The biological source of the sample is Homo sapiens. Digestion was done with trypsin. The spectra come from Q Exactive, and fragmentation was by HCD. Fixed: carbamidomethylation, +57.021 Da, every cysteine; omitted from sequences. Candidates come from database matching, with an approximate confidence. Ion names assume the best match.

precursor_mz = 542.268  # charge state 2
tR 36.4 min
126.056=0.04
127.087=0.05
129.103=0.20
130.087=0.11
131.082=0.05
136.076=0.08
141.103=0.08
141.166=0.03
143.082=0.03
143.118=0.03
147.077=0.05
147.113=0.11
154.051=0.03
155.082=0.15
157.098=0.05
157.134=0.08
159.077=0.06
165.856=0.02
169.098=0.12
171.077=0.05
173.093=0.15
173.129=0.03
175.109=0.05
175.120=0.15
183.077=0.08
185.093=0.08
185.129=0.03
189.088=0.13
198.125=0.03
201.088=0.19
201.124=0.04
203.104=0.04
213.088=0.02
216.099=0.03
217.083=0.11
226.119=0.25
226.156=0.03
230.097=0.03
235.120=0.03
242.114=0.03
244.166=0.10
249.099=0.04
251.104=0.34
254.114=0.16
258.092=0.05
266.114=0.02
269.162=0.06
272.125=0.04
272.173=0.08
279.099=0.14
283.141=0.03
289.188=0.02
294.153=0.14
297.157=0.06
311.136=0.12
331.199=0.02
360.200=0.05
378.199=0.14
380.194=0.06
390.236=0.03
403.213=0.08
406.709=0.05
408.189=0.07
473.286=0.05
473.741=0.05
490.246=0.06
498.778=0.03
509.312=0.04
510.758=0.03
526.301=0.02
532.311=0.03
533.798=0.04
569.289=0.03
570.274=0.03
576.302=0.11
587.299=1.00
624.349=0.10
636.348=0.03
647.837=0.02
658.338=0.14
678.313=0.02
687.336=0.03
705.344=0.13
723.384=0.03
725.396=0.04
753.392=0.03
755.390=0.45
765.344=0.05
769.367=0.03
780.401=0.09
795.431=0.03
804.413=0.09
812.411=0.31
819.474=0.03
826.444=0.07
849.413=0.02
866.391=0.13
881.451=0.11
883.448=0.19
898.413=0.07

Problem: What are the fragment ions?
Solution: 175.120 y1 +R, 403.213 y3 +PM, 490.246 y4 +S, 587.299 y5 +P, 294.153 y5^2, 658.338 y6 +A, 755.390 y7 +P, 378.199 y7^2, 812.411 y8 +G, 406.709 y8^2, 883.448 y9 +A, 201.088 b2 +EA, 272.125 b3 +A, 569.289 y5-18, 570.274 y5-17, 183.077 b2-18, 254.114 b3-18, 311.136 b4-18, 408.189 b5-18, 173.093 a2, 127.087 internal-GP-28, 141.103 internal-PA-28, 143.082 internal-AA, 155.082 internal-GP, 157.098 internal-PS-28, 169.098 internal-PA, 185.093 internal-PS, 226.119 internal-AGP, 297.157 internal-AAGP

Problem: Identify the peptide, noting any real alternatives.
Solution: EAAGPAPSPMR, high

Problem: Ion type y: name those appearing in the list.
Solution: y1, y3, y4, y5, y6, y7, y8 and y9.

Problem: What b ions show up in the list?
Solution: b2 and b3.

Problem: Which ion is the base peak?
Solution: Peak at m/z 587.299, assigned y5: the last 5 residues (PSPMR), charge 1+.